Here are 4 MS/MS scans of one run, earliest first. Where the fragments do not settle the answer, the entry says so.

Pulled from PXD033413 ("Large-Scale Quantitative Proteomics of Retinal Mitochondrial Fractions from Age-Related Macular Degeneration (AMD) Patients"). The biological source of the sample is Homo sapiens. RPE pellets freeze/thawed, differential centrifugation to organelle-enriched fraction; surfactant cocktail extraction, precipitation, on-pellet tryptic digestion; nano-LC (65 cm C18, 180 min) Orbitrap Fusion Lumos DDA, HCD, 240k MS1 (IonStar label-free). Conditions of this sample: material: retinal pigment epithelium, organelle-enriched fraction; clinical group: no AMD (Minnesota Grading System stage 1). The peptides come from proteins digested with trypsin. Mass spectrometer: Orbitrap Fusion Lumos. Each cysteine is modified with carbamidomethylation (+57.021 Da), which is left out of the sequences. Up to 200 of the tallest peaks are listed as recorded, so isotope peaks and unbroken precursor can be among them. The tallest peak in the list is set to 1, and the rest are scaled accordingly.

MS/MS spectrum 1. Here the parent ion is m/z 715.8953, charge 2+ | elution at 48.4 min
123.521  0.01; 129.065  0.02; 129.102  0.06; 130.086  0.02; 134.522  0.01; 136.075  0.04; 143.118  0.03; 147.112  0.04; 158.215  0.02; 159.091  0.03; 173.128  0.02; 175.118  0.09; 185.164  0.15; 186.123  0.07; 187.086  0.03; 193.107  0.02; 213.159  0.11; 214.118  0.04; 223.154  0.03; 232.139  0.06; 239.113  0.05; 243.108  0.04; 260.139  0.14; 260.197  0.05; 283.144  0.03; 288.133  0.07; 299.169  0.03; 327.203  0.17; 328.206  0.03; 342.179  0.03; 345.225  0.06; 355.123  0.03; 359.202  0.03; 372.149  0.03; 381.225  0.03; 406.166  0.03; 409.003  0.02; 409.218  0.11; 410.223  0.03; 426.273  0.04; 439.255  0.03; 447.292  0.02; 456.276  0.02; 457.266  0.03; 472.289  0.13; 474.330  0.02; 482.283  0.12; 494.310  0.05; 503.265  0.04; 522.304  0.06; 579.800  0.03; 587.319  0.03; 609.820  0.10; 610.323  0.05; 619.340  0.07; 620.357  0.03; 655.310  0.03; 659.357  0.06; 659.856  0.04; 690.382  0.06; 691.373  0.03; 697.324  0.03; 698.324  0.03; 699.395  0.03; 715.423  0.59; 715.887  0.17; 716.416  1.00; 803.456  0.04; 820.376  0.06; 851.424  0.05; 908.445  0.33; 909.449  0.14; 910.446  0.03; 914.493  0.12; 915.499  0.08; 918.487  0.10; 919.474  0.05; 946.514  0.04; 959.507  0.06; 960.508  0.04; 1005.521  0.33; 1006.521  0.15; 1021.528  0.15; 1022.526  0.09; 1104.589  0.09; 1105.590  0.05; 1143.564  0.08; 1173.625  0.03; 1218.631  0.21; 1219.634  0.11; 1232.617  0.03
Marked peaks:
mz,ion
175.12,y1
185.16,a2
186.12,VN-CO internal
213.16,b2
214.12,VN internal
232.14,y2
327.20,b3
328.21,b3 isotope
345.23,y3
426.27,b4
482.28,y4
503.27,y9²⁺
609.82,y11²⁺
610.32,y11²⁺ isotope
619.34,y5
659.36,y12²⁺
659.86,y12²⁺ isotope
690.38,y6
803.46,y7
918.49,y8
1005.52,y9
1006.52,y9 isotope
1104.59,y10
1105.59,y10 isotope
1218.63,y11
1219.63,y11 isotope
Possible peptides:
1. IVNVSS(fo)LAHHLGR, 0.85
Formula: C62H103N21O18 | Neutral mass: 1429.776 Da

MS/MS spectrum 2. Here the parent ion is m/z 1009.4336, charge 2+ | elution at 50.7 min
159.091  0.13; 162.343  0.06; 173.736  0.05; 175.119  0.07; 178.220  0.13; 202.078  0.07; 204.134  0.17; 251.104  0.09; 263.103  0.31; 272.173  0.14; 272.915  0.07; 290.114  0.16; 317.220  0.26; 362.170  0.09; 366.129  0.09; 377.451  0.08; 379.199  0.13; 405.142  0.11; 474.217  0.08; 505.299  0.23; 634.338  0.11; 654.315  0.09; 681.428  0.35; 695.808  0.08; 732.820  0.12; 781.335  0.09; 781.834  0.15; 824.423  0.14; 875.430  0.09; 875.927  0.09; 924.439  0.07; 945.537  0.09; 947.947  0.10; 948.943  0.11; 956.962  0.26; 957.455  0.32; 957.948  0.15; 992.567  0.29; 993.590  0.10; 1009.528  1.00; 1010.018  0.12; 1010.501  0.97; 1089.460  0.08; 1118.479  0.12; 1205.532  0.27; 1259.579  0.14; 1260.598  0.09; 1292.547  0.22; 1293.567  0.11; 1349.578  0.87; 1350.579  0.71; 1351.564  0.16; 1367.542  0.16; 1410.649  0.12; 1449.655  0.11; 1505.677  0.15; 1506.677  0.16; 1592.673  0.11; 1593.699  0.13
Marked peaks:
mz,ion
204.13,y2
263.10,b2
317.22,y3
366.13,DYS internal
505.30,y5
634.34,y6
1118.48,y11
1205.53,y12
1292.55,y13
1349.58,y14
1350.58,y14 isotope
1505.68,y16
1506.68,y16 isotope
1592.67,y17
Possible peptides:
1. FDYSGVGSSD(-h2o)GNSEESTLGK, 0.55
2. FDYSGVGSSDGNS(-h2o)EESTLGK, 0.20
3. FDYSGVGSSDGNSE(-h2o)ESTLGK, 0.05
The doubt is over which residue is modified.
Neutral mass: 2016.853 Da

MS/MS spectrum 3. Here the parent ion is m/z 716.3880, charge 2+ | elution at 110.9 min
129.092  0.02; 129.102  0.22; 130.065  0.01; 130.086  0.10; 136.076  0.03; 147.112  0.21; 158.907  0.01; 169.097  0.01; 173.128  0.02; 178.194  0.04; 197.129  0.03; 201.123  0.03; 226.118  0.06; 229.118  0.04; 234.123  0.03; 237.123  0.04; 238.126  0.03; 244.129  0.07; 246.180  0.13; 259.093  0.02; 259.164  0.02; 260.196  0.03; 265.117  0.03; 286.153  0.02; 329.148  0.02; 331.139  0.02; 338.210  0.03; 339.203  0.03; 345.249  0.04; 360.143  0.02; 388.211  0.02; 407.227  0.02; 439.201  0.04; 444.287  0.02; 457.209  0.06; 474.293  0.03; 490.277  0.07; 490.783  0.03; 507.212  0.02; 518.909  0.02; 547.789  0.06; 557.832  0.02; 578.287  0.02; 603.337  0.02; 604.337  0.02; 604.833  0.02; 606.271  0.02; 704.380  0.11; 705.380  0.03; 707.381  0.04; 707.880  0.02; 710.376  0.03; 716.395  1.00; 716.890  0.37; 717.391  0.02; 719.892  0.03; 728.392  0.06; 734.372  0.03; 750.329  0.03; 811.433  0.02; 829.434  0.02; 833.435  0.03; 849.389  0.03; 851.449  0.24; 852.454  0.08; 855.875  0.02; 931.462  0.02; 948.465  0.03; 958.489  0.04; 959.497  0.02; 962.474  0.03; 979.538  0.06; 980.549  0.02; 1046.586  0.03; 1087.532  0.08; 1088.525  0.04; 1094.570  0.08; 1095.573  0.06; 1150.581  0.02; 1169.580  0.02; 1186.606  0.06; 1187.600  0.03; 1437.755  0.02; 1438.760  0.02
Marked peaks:
mz,ion
129.10,y1-H2O
130.09,y1-NH3
147.11,y1
197.13,a2
201.12,LD-CO internal
229.12,LD internal
244.13,DK internal
246.18,y2
259.09,EE internal
338.21,b3
345.25,y3
360.14,TEE internal
474.29,y4
490.28,y8²⁺
490.78,y8²⁺ isotope
547.79,y9²⁺
603.34,y5
604.34,y10²⁺
704.38,y6
705.38,y6 isotope
707.38,p-H2O²⁺
707.88,p-H2O²⁺ isotope
710.38,b6-H2O
728.39,b6
811.43,b7-H2O
829.43,b7
833.44,y7-H2O
851.45,y7
852.45,y7 isotope
958.49,b8
959.50,b8 isotope
979.54,y8
980.55,y8 isotope
1087.53,b9
1094.57,y9
1095.57,y9 isotope
1169.58,b10-NH3
1186.61,b10
1187.60,b10 isotope
Possible peptides:
1. (pyro)-EILDKFTEEVVK, 0.75
Neutral mass: 1430.761 Da

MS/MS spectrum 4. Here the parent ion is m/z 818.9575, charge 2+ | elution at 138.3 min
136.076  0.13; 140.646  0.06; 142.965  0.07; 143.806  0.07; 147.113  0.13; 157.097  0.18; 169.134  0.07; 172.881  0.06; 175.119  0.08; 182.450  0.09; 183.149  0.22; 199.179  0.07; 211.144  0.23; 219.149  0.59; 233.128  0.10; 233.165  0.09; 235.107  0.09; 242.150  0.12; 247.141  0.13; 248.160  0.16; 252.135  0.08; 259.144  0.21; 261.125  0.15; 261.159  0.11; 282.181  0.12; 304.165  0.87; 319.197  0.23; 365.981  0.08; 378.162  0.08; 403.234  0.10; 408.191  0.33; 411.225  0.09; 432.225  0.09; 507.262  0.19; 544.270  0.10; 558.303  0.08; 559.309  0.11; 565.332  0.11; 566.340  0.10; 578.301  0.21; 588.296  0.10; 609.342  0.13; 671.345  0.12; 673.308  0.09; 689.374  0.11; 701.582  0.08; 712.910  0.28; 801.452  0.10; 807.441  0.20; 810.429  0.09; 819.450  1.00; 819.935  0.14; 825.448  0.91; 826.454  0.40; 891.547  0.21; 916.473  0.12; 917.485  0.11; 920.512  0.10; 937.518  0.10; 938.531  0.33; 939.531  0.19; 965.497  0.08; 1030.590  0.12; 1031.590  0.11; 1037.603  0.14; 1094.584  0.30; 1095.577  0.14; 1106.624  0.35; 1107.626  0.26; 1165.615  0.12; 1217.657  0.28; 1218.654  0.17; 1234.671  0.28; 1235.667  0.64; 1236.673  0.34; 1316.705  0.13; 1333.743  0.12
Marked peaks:
mz,ion
136.08,immonium Y
147.11,y1
157.10,b2
183.15,LP-CO internal
211.14,LP internal
219.15,VF-CO internal
247.14,VF internal
248.16,y2
282.18,S(-h2o)VL internal
304.17,b3
319.20,y3
403.23,b4
408.19,PYF internal
507.26,PYFV internal
565.33,y5
807.44,y7-H2O
825.45,y7
826.45,y7 isotope
920.51,y8-H2O
938.53,y8
939.53,y8 isotope
1037.60,y9
1106.62,y10
1107.63,y10 isotope
1217.66,y11-NH3
1218.65,y11-NH3 isotope
1234.67,y11
1333.74,y12
Possible peptides:
1. GVFVQS(-h2o)VLPYFVATK, 0.90
Formula: C81H121N17O19 | Neutral mass: 1635.900 Da